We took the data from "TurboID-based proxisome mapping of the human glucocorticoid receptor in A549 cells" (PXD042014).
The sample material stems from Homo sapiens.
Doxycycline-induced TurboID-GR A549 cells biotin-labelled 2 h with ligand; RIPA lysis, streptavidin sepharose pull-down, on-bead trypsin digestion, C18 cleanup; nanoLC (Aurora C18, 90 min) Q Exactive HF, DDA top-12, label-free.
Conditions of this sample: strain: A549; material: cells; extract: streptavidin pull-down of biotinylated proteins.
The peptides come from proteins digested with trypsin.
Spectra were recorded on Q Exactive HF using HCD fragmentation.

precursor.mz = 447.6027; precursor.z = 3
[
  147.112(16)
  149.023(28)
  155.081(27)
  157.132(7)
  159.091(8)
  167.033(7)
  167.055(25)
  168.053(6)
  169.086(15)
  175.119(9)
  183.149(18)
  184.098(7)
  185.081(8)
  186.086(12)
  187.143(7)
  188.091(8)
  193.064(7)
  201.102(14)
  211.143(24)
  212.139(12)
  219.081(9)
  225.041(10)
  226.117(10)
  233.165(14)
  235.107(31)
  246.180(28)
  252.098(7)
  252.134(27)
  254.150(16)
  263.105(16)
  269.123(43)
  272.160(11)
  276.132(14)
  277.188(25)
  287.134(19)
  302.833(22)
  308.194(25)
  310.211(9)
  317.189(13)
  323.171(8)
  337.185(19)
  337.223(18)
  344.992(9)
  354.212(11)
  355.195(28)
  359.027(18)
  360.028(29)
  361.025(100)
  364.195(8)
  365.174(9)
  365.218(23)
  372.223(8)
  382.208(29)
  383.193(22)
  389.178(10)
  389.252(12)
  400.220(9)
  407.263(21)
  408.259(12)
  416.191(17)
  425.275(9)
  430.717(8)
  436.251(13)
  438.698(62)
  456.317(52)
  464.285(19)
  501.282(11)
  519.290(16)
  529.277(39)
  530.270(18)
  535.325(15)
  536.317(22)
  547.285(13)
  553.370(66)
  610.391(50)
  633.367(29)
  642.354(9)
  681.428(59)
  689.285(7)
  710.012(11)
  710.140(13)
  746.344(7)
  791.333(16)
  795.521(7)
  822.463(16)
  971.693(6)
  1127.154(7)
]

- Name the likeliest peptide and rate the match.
  QGTIFLAGPPLVK
Est. probability: 0.99

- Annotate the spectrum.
  y5 at 553.37, y7 at 681.43, y4 at 456.32, y6 at 610.39, b3-H2O at 269.12, b5-H2O at 529.28, b4-H2O at 382.21, y2 at 246.18, internal GPP at 252.13, y5^2+ at 277.19, internal PPL at 308.19, internal GPPL at 365.22, b4-NH3 at 383.19, internal PPLV at 407.26, b3 at 287.13, internal GTI-H2O at 254.15, a5 at 519.29, y1 at 147.11, b5 at 547.29, b2 at 186.09, internal GTI at 272.16, internal AGP at 226.12, internal PLV at 310.21, b4 at 400.22, b6-H2O at 642.35, a4 at 372.22, internal AGPP at 323.17